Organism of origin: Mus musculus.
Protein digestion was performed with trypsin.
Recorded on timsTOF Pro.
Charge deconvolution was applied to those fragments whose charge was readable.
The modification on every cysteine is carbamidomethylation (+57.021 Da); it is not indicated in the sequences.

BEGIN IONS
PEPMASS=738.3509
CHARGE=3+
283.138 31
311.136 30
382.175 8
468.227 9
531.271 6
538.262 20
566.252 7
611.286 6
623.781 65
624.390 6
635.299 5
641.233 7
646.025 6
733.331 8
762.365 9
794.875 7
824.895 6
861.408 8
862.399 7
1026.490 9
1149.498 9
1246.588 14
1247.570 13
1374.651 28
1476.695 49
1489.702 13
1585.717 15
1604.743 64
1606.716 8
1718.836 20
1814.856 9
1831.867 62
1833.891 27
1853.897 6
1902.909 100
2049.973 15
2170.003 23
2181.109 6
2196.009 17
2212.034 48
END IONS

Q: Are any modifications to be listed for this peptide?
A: Nope.

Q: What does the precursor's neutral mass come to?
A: The calculation (m/z − 1.00728) × 3 returns 2212.031 Da.

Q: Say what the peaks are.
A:
| m/z | ion |
|---|---|
| 538.262 | y4 |
| 861.408 | y6 |
| 1149.498 | y10 |
| 623.781 | y11^2 |
| 1374.651 | y12 |
| 1604.743 | y14 |
| 1831.867 | y16 |
| 1902.909 | y17 |
| 2049.973 | y18 |
| 311.136 | b2 |
| 382.175 | b3 |
| 1489.702 | b14 |
| 566.252 | y10-H2O^2 |
| 1814.856 | y16-NH3 |

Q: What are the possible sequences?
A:
- YFANLETKPGSSGHWSFER: 99%